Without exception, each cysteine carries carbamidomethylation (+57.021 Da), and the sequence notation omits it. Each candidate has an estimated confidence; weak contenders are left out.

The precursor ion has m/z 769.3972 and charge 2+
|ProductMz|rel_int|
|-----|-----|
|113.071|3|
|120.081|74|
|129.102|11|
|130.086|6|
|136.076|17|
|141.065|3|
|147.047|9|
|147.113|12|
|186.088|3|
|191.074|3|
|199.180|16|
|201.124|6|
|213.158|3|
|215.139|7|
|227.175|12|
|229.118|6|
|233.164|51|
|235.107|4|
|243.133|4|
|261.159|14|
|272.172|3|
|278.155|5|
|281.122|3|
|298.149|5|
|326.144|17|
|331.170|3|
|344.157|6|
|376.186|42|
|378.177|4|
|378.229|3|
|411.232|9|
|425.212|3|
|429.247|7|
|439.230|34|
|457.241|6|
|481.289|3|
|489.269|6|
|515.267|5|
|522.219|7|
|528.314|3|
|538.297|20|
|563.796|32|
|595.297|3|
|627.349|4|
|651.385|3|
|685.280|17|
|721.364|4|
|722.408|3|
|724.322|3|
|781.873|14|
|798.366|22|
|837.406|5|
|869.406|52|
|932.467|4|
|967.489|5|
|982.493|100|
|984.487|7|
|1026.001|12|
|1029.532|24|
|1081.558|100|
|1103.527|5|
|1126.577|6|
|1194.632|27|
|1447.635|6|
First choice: GTGGALVLALYDEMK (near certain, 99%)
Chemical formula: C68H112N16O22S
Matched intensity: 53%
Bond coverage: 9 of 14
Neutral mass: 1536.780 Da
Residues whose order the peaks leave open: G1-A5, D12-E13
Fragment matches:
m/z 147.113: y1
m/z 278.155: y2
m/z 522.219: y4
m/z 685.280: y5
m/z 798.366: y6
m/z 869.406: y7
m/z 982.493: y8
m/z 1081.558: y9
m/z 1194.632: y10
m/z 344.157: b5
m/z 457.241: b6
m/z 129.102: y1-H2O
m/z 130.086: y1-NH3
m/z 141.065: b2-H2O
m/z 326.144: b5-H2O
m/z 439.230: b6-H2O
m/z 538.297: b7-H2O
m/z 651.385: b8-H2O
m/z 722.408: b9-H2O
m/z 429.247: a6
m/z 186.088: GGA internal
m/z 213.158: LV internal
m/z 136.076: imm. Y

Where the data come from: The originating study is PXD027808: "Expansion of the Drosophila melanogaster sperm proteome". Material from Drosophila melanogaster was analysed. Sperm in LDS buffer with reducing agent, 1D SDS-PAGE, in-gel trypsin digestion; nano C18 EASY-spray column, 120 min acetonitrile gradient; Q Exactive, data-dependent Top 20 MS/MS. Experimental condition: strain: w1118; material: sperm from seminal vesicles; time: 7 days old; medium: cornmeal medium. The proteins underwent trypsin digestion. The mass spectrometer used for acquisition was Q Exactive.